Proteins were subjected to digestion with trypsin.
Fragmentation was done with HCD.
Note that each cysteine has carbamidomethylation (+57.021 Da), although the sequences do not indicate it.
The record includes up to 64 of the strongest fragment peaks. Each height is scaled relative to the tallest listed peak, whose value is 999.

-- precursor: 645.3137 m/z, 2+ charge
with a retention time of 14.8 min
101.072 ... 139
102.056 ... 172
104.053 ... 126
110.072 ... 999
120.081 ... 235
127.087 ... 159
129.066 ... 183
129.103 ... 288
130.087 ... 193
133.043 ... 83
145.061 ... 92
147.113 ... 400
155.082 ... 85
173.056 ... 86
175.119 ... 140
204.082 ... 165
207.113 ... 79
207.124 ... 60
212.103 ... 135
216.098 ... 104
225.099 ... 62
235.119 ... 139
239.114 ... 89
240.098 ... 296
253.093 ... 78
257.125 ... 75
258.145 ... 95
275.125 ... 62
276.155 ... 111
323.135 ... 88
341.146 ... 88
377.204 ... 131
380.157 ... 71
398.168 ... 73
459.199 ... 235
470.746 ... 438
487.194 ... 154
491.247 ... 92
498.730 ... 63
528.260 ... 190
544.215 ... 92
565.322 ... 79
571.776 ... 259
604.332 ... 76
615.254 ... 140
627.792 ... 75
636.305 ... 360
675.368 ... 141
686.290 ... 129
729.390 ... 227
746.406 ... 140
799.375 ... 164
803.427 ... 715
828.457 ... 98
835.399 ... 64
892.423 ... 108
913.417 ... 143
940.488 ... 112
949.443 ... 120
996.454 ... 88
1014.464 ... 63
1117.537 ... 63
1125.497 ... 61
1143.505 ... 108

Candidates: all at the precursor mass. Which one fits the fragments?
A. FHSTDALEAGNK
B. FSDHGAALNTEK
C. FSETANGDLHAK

Option B, FSDHGAALNTEK.

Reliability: 99%
What each peak is:
110.072 Imm-H
803.427 y8+
470.746 y9++
147.113 y1+
636.305 p-H2O++
129.103 y1-H2O+
571.776 y11++
120.081 Imm-F
459.199 a4+
130.087 y1-NH3+
528.260 y10++
129.066 int GA
102.056 Imm-E
799.375 b8+
487.194 b4+
913.417 b9+
675.368 y6+
746.406 y7+
615.254 b6+
101.072 int GA-CO
377.204 y3+
686.290 b7+
940.488 y9+
276.155 y2+
1143.505 b11+
216.098 int NT
258.145 y2-H2O+
491.247 y4+
544.215 b5+
996.454 b10-H2O+
207.113 a2+
253.093 int DH
604.332 y5+
1014.464 b10+
498.730 b10-H2O++
225.099 int DH-CO
1125.497 b11-H2O+